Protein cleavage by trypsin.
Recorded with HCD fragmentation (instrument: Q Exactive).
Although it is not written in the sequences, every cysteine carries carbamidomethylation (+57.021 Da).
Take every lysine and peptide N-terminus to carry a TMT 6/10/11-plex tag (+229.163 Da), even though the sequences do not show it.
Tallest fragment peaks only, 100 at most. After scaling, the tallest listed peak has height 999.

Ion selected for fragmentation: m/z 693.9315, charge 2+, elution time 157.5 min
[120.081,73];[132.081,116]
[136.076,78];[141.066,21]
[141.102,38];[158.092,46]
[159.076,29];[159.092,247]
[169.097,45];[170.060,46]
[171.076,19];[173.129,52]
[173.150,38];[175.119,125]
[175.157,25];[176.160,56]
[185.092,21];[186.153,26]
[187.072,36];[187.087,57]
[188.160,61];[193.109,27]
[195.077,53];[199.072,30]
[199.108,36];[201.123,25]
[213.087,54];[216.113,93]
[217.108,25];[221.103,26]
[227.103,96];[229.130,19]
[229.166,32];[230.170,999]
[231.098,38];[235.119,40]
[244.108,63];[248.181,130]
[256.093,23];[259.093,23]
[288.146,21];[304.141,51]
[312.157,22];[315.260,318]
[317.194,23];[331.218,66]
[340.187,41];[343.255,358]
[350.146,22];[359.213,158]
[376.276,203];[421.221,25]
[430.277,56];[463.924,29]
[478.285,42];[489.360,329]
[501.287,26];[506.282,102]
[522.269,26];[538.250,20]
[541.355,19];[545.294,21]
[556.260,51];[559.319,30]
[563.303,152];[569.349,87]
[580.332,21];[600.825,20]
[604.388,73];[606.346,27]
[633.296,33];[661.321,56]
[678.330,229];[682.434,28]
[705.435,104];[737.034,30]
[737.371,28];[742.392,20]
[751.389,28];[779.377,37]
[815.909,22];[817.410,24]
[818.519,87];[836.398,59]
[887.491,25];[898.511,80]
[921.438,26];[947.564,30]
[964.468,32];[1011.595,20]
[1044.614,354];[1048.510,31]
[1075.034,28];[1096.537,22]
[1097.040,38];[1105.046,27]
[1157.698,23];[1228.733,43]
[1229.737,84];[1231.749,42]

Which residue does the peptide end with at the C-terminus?
K (lysine).

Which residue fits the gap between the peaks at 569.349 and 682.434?
Gap of 113.085 observed, consistent with residue mass 113.084 for leucine or isoleucine (L/I).

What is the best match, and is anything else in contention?
1. LPEITDLK (confidence 99%)

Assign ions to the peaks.
whole tag = 230.17; a1+ = 315.26; internal-PEI = 340.19; b1+ = 343.26; y1+ = 376.28; y2+ = 489.36; a3+ = 541.36; internal-PEITD = 556.26; b3+ = 569.35; y3+ = 604.39; b4+ = 682.43; y4+ = 705.44; y5+ = 818.52; b6+ = 898.51; y6+ = 947.56; b7+ = 1011.60; y7+ = 1044.61

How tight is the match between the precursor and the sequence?
By calculation the m/z is 693.9341, which means an error of -3.7 ppm.

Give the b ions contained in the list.
b1, b3, b4, b6 and b7.